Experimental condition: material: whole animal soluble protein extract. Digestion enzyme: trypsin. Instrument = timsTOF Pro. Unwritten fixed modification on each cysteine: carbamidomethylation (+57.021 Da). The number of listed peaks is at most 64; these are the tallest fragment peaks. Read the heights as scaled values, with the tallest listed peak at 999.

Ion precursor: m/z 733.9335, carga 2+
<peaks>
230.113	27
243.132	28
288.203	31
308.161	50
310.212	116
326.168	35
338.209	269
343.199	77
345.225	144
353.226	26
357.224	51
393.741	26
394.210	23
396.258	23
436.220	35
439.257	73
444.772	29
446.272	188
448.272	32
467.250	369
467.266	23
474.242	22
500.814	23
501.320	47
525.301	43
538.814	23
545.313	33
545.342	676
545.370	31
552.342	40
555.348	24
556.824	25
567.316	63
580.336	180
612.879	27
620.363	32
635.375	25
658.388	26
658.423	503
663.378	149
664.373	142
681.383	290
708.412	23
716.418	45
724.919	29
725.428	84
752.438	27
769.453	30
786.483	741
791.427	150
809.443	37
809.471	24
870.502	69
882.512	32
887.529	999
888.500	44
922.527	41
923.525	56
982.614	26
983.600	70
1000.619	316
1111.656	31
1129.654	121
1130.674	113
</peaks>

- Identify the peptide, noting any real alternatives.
  [Gln->pyro-Glu]-QLIELTQIVTGIR (confidence 0.99)

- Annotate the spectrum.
  288.20 (y_2+ +IR); 345.23 (y_3+ +G); 446.27 (y_4+ +T); 545.34 (y_5+ +V); 658.42 (y_6+ +I); 786.48 (y_7+ +Q); 393.74 (y_7++); 887.53 (y_8+ +T); 1000.62 (y_9+ +L); 500.81 (y_9++); 1129.65 (y_10+ +E); 338.21 (b_3+ +[Gln->pyro-Glu]-QLI); 467.25 (b_4+ +E); 580.34 (b_5+ +L); 681.38 (b_6+ +T); 809.44 (b_7+ +Q); 922.53 (b_8+ +I); 769.45 (y_7-NH3+); 870.50 (y_8-NH3+); 982.61 (y_9-H2O+); 983.60 (y_9-NH3+); 1111.66 (y_10-H2O+); 556.82 (y_10-NH3++); 612.88 (y_11-H2O++); 663.38 (b_6-H2O+); 791.43 (b_7-H2O+); 310.21 (a_3+); 439.26 (a_4+); 552.34 (a_5+); 724.92 (precursor-H2O++); 725.43 (precursor-NH3++); 230.11 (internal-TQ); 343.20 (internal-LTQ)

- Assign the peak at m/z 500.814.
  The peak at m/z 500.814 is y_9++: the last 9 residues (LTQIVTGIR), charge 2+.